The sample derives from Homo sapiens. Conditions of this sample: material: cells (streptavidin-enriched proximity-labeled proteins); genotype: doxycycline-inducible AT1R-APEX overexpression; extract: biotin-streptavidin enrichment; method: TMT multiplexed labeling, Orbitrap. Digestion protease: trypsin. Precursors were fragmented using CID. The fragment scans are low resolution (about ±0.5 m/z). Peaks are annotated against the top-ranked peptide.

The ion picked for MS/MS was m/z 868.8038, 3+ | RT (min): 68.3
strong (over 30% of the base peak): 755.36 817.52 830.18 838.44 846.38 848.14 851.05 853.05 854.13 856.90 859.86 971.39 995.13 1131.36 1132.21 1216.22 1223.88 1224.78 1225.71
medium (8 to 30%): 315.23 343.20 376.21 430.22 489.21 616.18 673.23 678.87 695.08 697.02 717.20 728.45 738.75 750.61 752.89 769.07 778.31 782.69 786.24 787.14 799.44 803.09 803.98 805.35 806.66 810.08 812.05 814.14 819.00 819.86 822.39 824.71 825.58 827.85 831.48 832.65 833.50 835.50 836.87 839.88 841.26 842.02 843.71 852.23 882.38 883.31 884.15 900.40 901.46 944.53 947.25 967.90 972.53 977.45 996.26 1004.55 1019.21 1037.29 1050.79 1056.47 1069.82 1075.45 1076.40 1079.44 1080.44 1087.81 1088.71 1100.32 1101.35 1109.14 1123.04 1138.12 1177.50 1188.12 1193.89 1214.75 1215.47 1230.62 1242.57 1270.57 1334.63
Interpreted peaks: no assignments
Proposed peptide: unidentified
Neutral mass: 2603.390 Da